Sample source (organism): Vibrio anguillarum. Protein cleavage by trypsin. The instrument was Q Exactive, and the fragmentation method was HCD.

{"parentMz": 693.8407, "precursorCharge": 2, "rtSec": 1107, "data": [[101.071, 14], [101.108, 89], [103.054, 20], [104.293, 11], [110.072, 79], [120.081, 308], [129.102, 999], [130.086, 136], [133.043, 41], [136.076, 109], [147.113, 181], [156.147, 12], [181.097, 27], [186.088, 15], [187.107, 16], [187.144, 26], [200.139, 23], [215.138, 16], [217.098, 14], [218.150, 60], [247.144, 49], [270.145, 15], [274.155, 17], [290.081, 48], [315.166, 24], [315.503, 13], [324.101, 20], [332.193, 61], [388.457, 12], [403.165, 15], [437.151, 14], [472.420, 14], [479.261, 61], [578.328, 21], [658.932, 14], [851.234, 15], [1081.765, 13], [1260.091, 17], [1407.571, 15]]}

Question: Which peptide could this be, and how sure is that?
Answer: KYC[Carbamidomethyl]EIDVFNAK (confident)

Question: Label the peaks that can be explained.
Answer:
m/z 147.113: y1
m/z 218.150: y2
m/z 332.193: y3
m/z 479.261: y4
m/z 578.328: y5
m/z 129.102: y1-H2O
m/z 130.086: y1-NH3
m/z 200.139: y2-H2O
m/z 315.166: y3-NH3
m/z 274.155: b2-H2O
m/z 101.108: a1
m/z 186.088: int. NA
m/z 247.144: int. VF
m/z 290.081: int. C[Carbamidomethyl]E
m/z 324.101: int. YC[Carbamidomethyl]
m/z 403.165: int. C[Carbamidomethyl]EI
m/z 120.081: F immonium
m/z 133.043: C(cam) immonium
m/z 136.076: Y immonium

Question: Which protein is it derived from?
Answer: Phosphoserine aminotransferase (serC, A0AAW4AWH7), residues 132 to 142.

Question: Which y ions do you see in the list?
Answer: y1, y2, y3, y4 and y5.